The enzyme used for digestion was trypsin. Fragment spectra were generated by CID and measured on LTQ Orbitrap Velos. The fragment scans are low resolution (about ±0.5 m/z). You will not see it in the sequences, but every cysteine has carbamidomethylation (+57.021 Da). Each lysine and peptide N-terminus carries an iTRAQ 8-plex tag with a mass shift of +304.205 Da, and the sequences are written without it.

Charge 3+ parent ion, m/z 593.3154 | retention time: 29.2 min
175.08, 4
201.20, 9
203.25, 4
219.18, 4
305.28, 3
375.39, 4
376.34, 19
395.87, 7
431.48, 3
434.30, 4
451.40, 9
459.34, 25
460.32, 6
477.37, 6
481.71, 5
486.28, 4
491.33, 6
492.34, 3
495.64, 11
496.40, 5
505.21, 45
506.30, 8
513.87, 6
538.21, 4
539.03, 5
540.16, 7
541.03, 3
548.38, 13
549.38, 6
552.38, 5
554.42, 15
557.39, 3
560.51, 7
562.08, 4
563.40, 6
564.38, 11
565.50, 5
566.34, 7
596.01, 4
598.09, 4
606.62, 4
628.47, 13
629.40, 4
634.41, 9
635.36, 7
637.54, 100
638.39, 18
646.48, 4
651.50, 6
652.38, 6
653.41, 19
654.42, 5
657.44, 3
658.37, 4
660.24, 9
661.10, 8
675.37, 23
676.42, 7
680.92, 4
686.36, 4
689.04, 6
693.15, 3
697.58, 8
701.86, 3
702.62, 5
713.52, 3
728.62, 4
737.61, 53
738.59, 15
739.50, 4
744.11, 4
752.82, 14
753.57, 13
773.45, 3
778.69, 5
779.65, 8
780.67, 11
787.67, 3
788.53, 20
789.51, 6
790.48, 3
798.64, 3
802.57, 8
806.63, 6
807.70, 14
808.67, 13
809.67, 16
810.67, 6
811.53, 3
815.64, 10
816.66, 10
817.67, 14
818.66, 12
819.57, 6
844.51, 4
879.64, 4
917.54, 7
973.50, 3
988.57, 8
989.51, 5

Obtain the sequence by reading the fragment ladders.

With m/z 593.3154 and charge 3+, the precursor has a neutral mass of 1776.924 Da.

Stepping through the y ions from the C-terminus, beginning from water plus a proton (19.018):
y1 175.08: +156.06 = R
y 459.34: +284.26 = a gap (could be F + H, or H + M(+15.99), or Q + R, in either order)
y 675.37: +216.03 = a gap (could be D + T, or E + S, in either order)
y 788.53: +113.16 = L/I
y 917.54: +129.01 = E
y 988.57: +71.03 = A
Remaining mass between the last y ion and MH+: 789.36 = residues left unassigned

Series: b; read from: N-terminus; start: a proton (1.007):
b1 376.34: +375.33 = A with the terminal +304.21
b2 505.21: +128.87 = E
b3 634.41: +129.20 = E

Given the precursor mass, the b ion at 634.41 and the y ion at 988.57 break bonds that are 155.96 apart: R

Partial sequence: AEERAEL(216.03 Da)(284.26 Da)R. Leu and Ile weigh the same, so both are written L.

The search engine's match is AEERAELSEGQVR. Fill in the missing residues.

216.03: SE, 216.075 by calculation
284.26: GQV, 284.148 by calculation
Total: 1776.927 Da calculated, 1776.924 Da from the precursor.

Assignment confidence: almost certain, 99%
Peak assignments: {"y1": 175.08, "b1": 376.34, "y4": 459.34, "y4 isotope": 460.32, "a2": 477.37, "b2": 505.21, "b2 isotope": 506.30, "b7 2+": 552.38, "y11-H2O 2+": 628.47, "b3": 634.41, "y11 2+": 637.54, "y6": 675.37, "y6 isotope": 676.42, "b11 2+": 752.82, "b4-NH3": 773.45, "y7": 788.53, "y7 isotope": 789.51, "b12 2+": 802.57, "b5-NH3": 844.51, "y8": 917.54, "y9": 988.57, "y9 isotope": 989.51}